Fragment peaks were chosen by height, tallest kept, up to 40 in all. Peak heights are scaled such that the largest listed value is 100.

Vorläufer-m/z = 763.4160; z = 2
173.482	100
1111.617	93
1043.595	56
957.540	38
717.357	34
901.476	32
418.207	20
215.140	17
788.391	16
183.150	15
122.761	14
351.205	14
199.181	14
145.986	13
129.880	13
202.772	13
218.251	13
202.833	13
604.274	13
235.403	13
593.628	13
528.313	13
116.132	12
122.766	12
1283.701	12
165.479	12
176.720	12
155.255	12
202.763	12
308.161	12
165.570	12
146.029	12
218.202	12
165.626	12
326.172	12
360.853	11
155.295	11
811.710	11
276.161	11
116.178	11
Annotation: 418.207 [y4], 604.274 [y6], 717.357 [y7], 788.391 [y8], 901.476 [y9], 1111.617 [y11], 1283.701 [y13], 326.172 [b3-H2O], 215.140 [a2]
Rank 1: ELTAPILALADGADR
Match confidence: very high, 99%
Theoretical neutral mass: 1524.8148 Da; Error: +1.8 ppm; Matched intensity: 31%; Bonds covered: 7 of 14; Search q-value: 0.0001; Protein match: histidine kinase (DVU_2931, Q727C4); Residues: 321-335; Species: Nitratidesulfovibrio vulgaris; Neutral mass: 1524.817 Da; Stretches of unproven order: E1-L2, T3-A4, P5-I6, A10-D11, G12-R15

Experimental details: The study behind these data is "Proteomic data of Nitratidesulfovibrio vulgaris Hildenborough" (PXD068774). Sample organism: Nitratidesulfovibrio vulgaris str. Hildenborough. Recorded for this sample: strain: Hildenborough DSM 644; material: whole cell pellet; treatment: no sulfamethoxazole; dose: 0 µM; medium: hydrogen, acetate, sulfate; time: day 31, late stationary phase; extract: tryptic digest of crude extract. Enzyme: trypsin. Fragmentation: HCD; instrument: Orbitrap Fusion.